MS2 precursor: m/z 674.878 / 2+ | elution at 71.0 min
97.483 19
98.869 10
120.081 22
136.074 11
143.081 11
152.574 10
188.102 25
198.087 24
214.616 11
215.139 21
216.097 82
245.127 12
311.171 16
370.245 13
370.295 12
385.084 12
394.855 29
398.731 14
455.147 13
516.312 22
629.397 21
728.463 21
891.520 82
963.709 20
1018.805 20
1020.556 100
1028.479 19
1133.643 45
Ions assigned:
516.312  y4
629.397  y5
728.463  y6
891.520  y7
1020.556  y8
1133.643  y9
216.097  b2
370.245  y3-H2O
198.087  b2-H2O
311.171  b3-H2O
188.102  a2
215.139  int(TI)
136.074  imm(Y)
Sequence: NTIEYVIQQLK
Match probability: 0.99
Modifications: none
Formula: C61H101N15O19
Explained intensity: 67%
Cleavages seen: 6 of 10
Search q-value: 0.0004
Protein: VWFA domain-containing protein (GSPATT00036494001, A0CA97)
Location: 329-339
Measured neutral mass: 1347.741 Da
Stretches of unproven order: N1-T2, Q8-K11

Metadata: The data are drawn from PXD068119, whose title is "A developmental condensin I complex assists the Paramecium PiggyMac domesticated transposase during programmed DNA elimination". The specimen is from Paramecium tetraurelia. Proteolysis: trypsin. Spectra from timsTOF Pro 2.